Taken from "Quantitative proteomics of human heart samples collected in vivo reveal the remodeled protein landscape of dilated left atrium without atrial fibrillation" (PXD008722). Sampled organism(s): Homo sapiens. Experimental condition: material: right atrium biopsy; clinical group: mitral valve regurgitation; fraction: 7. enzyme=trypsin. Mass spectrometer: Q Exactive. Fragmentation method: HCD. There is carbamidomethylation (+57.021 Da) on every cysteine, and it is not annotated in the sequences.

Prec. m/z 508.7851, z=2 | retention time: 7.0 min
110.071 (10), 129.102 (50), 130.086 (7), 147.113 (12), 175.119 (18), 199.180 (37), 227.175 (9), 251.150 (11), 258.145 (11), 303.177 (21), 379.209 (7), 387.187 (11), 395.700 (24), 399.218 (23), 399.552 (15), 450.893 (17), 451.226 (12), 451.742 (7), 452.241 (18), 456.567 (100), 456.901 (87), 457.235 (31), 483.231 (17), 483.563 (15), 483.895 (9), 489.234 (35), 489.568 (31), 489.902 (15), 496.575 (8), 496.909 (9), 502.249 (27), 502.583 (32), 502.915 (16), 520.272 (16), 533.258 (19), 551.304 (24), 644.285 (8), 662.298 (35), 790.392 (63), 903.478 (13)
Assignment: LLKEEEQK
Confidence in the match: 80%
Alternative assignments: LLKEQEEK - 20%
Precursor neutral mass: 1015.556 Da
Assignments for the leading candidate: y1-H2O at 129.102, y1-NH3 at 130.086, y1 at 147.113, a2 at 199.180, b2 at 227.175, y2-NH3 at 258.145, y3-NH3 at 387.187, y6++ at 395.700, y7++ at 452.241, y4 at 533.258, y5-H2O at 644.285, y5 at 662.298, y6 at 790.392, y7 at 903.478